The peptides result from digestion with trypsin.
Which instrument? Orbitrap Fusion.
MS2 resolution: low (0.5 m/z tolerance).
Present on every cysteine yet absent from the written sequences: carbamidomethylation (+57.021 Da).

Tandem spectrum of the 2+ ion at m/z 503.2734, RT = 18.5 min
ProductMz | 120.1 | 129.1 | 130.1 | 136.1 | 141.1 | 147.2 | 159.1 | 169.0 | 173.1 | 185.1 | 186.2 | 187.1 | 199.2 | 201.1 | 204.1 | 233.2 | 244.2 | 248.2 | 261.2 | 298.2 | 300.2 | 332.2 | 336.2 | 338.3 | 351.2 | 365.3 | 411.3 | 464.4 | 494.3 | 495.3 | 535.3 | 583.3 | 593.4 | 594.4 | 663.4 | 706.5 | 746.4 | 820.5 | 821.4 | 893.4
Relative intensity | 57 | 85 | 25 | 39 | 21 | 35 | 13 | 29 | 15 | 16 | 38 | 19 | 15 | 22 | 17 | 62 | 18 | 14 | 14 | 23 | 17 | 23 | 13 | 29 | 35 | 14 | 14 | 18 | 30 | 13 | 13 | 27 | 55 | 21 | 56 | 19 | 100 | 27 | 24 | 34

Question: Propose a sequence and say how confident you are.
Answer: ANNLVEFAK
Estimated confidence: 0.99
Competing matches: none

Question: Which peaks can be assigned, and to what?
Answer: y_1-H2O (129.1), F immonium (120.1), y_5 (593.4), b_2 (186.2), y_1 (147.2), b_2-NH3 (169.0), y_7 (820.5), y_2-NH3 (201.1), y_5+i (594.4), y_6 (706.5), b_3 (300.2), y_3 (365.3)